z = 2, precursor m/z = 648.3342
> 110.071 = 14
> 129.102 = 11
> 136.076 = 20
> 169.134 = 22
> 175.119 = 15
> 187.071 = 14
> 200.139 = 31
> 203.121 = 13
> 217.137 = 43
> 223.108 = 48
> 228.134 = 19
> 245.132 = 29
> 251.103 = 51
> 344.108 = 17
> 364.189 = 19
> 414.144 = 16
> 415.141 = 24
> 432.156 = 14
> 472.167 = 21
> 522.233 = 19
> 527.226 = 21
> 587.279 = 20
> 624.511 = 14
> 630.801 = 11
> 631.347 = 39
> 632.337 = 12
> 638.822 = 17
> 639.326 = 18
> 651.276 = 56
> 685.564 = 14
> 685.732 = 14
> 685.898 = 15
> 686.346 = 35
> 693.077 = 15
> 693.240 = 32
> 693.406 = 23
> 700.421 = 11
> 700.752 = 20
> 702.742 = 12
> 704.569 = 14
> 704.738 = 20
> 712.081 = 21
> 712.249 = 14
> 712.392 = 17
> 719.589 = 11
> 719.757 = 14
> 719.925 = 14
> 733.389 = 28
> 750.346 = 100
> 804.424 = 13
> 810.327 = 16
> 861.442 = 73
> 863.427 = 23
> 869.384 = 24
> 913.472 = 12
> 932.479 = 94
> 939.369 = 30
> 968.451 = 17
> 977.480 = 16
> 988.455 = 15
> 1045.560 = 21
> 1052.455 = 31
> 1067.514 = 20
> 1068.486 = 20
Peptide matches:
#1 SYIAGATSLQER	99%
Cleavages seen: 7 of 11; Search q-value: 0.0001; Protein: Major facilitator superfamily domain-containing protein 8 (Mfsd8, Q8BH31); Position in protein: 155-166; Precursor neutral mass: 1294.654 Da; Order taken from the database: S1-Y2, S8-E11
Matched peaks: 175.12 = y(1), 632.34 = y(5), 733.39 = y(6), 804.42 = y(7), 861.44 = y(8), 932.48 = y(9), 1045.56 = y(10), 251.10 = b(2), 364.19 = b(3), 223.11 = a(2), 639.33 = precursor-H2O^2, 136.08 = imm Y
Probably mixed in: EGMNIVEAM[Oxidation]ER [z=2] - 187.07 = b(2), 432.16 = b(4), 522.23 = y(4), 651.28 = y(5), 750.35 = y(6), 863.43 = y(7)

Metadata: Sampled organism(s): Mus musculus. Conditions of this sample: material: primary myoblasts; genotype: floxed control (Tnf flox); time: 2 days differentiation; extract: cytoplasmic protein fraction. Proteins were subjected to digestion with trypsin. The instrument was Orbitrap Exploris 480, and the fragmentation method was HCD.